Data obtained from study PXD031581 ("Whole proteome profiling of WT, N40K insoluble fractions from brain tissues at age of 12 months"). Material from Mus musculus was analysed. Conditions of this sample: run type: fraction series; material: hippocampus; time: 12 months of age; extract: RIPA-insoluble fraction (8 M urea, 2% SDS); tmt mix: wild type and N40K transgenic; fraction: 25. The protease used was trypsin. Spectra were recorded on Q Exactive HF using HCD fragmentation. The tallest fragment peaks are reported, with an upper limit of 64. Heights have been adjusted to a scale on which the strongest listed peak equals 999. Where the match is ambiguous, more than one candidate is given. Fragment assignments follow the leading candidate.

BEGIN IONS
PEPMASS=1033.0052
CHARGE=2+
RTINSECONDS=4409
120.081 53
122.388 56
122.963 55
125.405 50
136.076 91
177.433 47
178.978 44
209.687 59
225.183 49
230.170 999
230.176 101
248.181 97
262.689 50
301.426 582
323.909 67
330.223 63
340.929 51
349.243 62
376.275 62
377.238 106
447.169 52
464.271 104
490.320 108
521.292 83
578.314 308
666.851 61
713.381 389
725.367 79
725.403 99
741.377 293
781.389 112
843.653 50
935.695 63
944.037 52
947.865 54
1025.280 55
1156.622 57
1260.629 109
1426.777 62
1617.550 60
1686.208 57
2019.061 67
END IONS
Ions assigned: 376.275 -> y1; 490.320 -> y2; 781.389 -> y4; 377.238 -> b1; 464.271 -> b2; 521.292 -> b3; 578.314 -> b4; 741.377 -> b5; 1260.629 -> y9-CH4SO; 349.243 -> a1; 713.381 -> a5; 120.081 -> F immonium; 136.076 -> Y immonium; 230.170 -> intact tag
Peptide: [TMT6plex]-FSGGYPALM[Oxidation]DC[Carbamidomethyl]MNK[TMT6plex] [probable]
Elemental formula: C84[13C]8H143N19[15N]2O26S3; Precursor error: +3.6 ppm; Backbone bonds with an ion: 8 of 13; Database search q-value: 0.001; Protein: Protein NipSnap homolog 1 (Nipsnap1, O55125); Taxon: Mus musculus; Neutral mass: 2063.996 Da; Order not fixed by the main ion series: P6-D10, C11-M12